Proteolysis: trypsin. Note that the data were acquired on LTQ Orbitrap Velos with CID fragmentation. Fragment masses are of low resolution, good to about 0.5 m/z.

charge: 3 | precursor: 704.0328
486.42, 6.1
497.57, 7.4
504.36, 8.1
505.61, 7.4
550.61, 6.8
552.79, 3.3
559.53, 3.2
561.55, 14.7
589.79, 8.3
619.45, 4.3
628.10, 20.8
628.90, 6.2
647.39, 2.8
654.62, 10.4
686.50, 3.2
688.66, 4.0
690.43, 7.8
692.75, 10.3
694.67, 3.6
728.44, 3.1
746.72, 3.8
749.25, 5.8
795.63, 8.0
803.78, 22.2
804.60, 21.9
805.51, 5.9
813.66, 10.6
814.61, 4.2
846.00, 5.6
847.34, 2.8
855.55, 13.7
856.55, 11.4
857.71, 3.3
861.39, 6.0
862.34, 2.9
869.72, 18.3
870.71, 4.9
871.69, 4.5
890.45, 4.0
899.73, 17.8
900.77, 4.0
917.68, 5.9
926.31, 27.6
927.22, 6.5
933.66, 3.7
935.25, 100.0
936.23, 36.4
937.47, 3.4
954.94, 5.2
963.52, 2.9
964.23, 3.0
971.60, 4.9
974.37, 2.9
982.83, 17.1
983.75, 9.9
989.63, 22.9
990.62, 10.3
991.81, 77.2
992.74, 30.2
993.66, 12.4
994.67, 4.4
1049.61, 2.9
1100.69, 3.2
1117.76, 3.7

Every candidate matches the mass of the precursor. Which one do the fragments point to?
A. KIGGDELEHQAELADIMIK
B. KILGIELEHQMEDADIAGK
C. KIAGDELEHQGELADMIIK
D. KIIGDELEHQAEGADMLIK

Option C. A count of matched b and y ions gives 11 for A, 7 for B, 25 for C and 10 for D.

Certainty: very strong, 99%
Fragment ions: 504.36 [y4], 619.45 [y5], 690.43 [y6], 989.63 [y9], 1117.76 [y10], 559.53 [y10^2], 628.10 [y11^2], 692.75 [y12^2], 813.66 [y14^2], 899.73 [y16^2], 935.25 [y17^2], 991.81 [y18^2], 561.55 [b10^2], 589.79 [b11^2], 654.62 [b12^2], 869.72 [b16^2], 926.31 [b17^2 or y17-18^2], 982.83 [b18^2 or y18-18^2], 990.62 [y9 isotope]